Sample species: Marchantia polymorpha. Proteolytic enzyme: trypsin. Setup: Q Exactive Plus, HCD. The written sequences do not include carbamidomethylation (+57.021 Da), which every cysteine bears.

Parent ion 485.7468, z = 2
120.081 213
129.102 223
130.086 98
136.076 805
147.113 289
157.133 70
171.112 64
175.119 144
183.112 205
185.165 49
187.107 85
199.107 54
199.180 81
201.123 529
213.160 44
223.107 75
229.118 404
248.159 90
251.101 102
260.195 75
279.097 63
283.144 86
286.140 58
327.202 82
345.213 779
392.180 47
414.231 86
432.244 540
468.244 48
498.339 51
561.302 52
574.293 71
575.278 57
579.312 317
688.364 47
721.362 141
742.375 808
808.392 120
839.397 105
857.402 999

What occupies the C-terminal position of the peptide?
It is lysine (K).

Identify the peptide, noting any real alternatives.
IDYFSPTK
ID confidence: 0.99
Runners-up: none

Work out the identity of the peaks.
- immonium F, 120.081
- y1-18, 129.102
- y1-17, 130.086
- immonium Y, 136.076
- y1, 147.113
- internal PT-28, 171.112
- internal PT, 199.107
- a2, 201.123
- b2, 229.118
- y2, 248.159
- internal DY-28, 251.101
- internal DY, 279.097
- internal SPT, 286.140
- y3-18, 327.202
- y3, 345.213
- b3, 392.180
- y4-18, 414.231
- y4, 432.244
- y5-18, 561.302
- y5, 579.312
- y6, 742.375
- y7-18, 839.397
- y7, 857.402

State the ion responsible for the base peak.
The identity of the m/z 857.402 peak is y7: the last 7 residues (DYFSPTK), charge 1+.

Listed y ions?
y1, y2, y3, y4, y5, y6 and y7.

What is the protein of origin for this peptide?
Small ribosomal subunit protein bS1m (RPS1, P26863), residues 170 to 177.